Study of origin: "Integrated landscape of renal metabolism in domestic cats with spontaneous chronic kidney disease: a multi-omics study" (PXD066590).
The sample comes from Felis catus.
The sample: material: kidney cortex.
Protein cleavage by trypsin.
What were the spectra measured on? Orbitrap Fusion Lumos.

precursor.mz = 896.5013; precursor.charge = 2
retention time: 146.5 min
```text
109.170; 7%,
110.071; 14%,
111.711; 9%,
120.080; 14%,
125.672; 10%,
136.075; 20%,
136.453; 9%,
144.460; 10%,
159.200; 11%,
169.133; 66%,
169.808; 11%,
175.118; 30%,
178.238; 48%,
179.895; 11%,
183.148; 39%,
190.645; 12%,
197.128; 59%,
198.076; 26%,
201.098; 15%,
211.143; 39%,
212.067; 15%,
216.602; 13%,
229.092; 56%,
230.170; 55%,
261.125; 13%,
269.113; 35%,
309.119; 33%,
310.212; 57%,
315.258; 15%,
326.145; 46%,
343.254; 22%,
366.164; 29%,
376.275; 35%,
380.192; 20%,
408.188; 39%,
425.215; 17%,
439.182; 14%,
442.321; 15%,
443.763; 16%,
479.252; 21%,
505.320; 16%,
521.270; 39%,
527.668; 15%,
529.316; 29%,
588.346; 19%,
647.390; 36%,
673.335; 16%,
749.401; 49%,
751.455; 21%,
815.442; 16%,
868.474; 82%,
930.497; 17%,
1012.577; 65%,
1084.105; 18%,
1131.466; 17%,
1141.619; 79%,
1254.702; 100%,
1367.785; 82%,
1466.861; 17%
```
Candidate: NNPVLLEDPVLSAIAAR (confidence 99%)
Monoisotopic mass: 1790.9890 Da
Precursor mass error: -0.6 ppm
Intensity explained: 40%
Backbone bonds with an ion: 8 of 16
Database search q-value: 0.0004
Ions assigned:
ion	m/z
y1	175.118
a2	201.098
b2-17	212.067
b2	229.092
b3-17	309.119
int(PVL)	310.212
b3	326.145
b4-17	408.188
b4	425.215
b5-17	521.270
y6	588.346
y10	1012.577
y11	1141.619
y12	1254.702
y13	1367.785
y14	1466.861